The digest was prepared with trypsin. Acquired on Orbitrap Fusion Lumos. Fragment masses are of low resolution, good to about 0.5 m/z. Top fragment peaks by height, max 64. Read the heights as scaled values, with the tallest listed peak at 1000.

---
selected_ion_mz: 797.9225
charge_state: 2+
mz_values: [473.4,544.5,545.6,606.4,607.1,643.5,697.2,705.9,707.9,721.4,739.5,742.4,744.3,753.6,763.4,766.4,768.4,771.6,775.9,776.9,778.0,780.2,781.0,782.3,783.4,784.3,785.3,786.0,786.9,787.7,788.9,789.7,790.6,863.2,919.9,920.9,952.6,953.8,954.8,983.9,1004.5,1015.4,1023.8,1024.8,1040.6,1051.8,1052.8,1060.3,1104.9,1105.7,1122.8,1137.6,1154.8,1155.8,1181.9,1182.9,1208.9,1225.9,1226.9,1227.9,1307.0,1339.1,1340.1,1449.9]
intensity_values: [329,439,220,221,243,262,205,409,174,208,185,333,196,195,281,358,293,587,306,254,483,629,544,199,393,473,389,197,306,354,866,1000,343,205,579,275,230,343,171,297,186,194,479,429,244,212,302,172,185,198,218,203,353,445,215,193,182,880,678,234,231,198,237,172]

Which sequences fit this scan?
{"NAAIANSYFVAAINR": "almost certain"}

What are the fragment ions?
473.4 = y4, 544.5 = y5, 643.5 = y6, 705.9 = y13++, 788.9 = precursor-H2O++, 790.6 = y7, 952.6 = b9, 953.8 = y8, 954.8 = y8 13C, 1040.6 = y9, 1051.8 = b10, 1105.7 = b11-NH3, 1122.8 = b11, 1154.8 = y10, 1208.9 = y11-NH3, 1225.9 = y11, 1226.9 = y11 13C, 1307.0 = b13, 1339.1 = y12